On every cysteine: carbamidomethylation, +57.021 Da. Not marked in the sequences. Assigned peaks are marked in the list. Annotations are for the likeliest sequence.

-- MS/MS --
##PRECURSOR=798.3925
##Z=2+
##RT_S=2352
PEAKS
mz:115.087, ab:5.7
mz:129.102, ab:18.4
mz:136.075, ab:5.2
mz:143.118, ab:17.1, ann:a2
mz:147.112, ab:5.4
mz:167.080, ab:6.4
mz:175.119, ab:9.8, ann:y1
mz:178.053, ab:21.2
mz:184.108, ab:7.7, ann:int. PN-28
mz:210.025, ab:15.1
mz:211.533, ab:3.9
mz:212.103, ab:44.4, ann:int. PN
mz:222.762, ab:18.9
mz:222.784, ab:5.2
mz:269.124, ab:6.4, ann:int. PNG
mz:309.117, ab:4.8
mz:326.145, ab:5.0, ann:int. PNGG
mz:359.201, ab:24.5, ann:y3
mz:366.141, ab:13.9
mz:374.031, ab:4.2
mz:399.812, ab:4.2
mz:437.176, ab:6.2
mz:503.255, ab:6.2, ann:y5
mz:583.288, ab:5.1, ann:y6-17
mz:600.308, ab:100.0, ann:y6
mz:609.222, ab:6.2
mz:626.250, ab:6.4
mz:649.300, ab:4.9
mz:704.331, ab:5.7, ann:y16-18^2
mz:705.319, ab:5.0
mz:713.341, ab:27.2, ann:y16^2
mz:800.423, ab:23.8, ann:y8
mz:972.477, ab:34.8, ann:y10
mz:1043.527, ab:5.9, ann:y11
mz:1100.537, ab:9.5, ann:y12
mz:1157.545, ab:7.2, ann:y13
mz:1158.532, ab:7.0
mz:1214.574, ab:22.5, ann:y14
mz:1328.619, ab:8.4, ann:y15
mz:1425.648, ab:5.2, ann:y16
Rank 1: GLPNGGGAGDSLPGSPSR (confidence 99%)
Mods: none
Formula: C65H106N22O25
Calculated monoisotopic mass: 1594.7699 Da
Explained intensity: 69%
Bond coverage: 12 of 17
Protein match: Beta-2-syntrophin (SNTB2, Q13425)
Species: Homo sapiens
Measured neutral mass: 1594.770 Da
Order not fixed by the main ion series: G1-L2, G9-D10, S11-L12, G14-S15, P16-S17

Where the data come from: The material is from Homo sapiens. The sample: material: colon tissue; method: LC-MS/MS, Q Exactive HF. How were the ions fragmented? By HCD.